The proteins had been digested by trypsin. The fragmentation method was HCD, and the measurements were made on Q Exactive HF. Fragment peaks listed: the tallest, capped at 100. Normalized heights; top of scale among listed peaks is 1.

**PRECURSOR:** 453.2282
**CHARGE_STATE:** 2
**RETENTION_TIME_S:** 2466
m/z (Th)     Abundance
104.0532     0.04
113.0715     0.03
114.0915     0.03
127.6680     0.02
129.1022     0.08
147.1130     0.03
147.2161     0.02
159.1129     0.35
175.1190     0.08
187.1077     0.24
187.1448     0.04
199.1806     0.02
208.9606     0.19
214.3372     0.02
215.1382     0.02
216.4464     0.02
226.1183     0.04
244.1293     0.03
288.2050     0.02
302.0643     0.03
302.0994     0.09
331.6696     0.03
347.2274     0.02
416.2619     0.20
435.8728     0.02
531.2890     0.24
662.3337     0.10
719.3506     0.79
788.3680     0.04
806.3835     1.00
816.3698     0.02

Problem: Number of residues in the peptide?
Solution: Residues: 8.

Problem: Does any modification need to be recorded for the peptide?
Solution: No modification to report.

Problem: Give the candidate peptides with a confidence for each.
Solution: VSGMDQLR
Reliability: almost certain
Close rivals: n/a

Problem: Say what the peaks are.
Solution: 104.0532: imm(M); 159.1129: a2; 175.1190: y1; 187.1077: b2; 226.1183: b3-H2O; 244.1293: b3; 288.2050: y2; 331.6696: y5++; 416.2619: y3; 531.2890: y4; 662.3337: y5; 719.3506: y6; 788.3680: y7-H2O; 806.3835: y7